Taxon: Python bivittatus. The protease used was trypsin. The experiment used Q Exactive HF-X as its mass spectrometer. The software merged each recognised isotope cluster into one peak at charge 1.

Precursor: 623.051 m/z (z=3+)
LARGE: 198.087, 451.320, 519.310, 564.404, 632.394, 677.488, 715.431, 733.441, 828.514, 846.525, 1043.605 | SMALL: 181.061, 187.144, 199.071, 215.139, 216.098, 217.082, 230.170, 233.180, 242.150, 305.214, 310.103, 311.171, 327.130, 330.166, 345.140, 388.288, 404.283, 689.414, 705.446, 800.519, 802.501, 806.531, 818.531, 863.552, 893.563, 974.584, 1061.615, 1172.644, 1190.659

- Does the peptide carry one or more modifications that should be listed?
  Yes. Present: a TMTpro tag on the N-terminus and a TMTpro tag on K11.

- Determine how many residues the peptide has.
  A total of 11 residues.

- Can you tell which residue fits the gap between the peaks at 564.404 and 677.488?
  With a residue mass of 113.084, leucine or isoleucine (L/I) matches the gap of 113.084.

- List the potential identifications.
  {"[+304.2071]-VDLTLQSEILK[+304.2071]": 0.99}

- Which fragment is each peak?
  y1 451.320
y2 564.404
y3 677.488
y4 806.531
y5 893.563
b1 404.283
b2 519.310
b3 632.394
b4 733.441
b5 846.525
b6 974.584
b7 1061.615
b8 1190.659
b4-H2O 715.431
b5-H2O 828.514
b7-H2O 1043.605
b8-H2O 1172.644
a4 705.446
a5 818.531
internal LT-CO 187.144
internal QS-H2O 198.087
internal SE-H2O 199.071
internal LT 215.139
internal QS 216.098
internal SE 217.082
internal LQ 242.150
internal QSE-H2O 327.130
internal DLT 330.166
internal QSE 345.140
intact tag 305.214

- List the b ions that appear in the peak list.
  b1, b2, b3, b4, b5, b6, b7 and b8.